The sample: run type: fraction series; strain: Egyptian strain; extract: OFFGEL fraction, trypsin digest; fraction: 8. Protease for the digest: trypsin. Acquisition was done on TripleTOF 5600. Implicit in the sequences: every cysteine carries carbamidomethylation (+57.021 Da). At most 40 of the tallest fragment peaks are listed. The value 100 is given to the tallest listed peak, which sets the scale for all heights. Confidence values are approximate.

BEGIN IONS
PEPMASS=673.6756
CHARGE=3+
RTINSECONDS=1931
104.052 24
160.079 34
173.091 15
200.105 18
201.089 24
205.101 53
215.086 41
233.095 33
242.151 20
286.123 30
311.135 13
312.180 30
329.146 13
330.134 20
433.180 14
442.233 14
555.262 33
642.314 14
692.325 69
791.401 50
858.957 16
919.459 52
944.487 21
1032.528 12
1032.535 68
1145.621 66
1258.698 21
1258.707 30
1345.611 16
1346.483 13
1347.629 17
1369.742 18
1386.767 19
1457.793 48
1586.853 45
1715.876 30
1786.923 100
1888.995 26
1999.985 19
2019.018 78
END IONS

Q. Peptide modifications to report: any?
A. No.

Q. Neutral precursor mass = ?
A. The value is 2018.005 Da, the product of (m/z − 1.00728) and 3.

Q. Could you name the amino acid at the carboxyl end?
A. Arginine, i.e. R.

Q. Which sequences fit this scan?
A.
* MTAEEAQLILQVHNEHR	0.99

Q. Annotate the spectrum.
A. 104.052 is imm. M, 173.091 is TA internal, 200.105 is AQ internal, 201.089 is AE internal, 205.101 is a2, 215.086 is b2-H2O, 233.095 is b2, 242.151 is QL internal, 286.123 is b3-H2O, 311.135 is EAQ-H2O internal, 312.180 is y2, 329.146 is EAQ internal, 433.180 is b4, 442.233 is EAQL internal, 555.262 is y4, 692.325 is y5, 791.401 is y6, 919.459 is y7, 944.487 is y16 2+, 1032.535 is y8, 1145.621 is y9, 1258.698 is y10, 1369.742 is y11-NH3, 1386.767 is y11, 1457.793 is y12, 1586.853 is y13, 1715.876 is y14, 1786.923 is y15, 2019.018 is precursor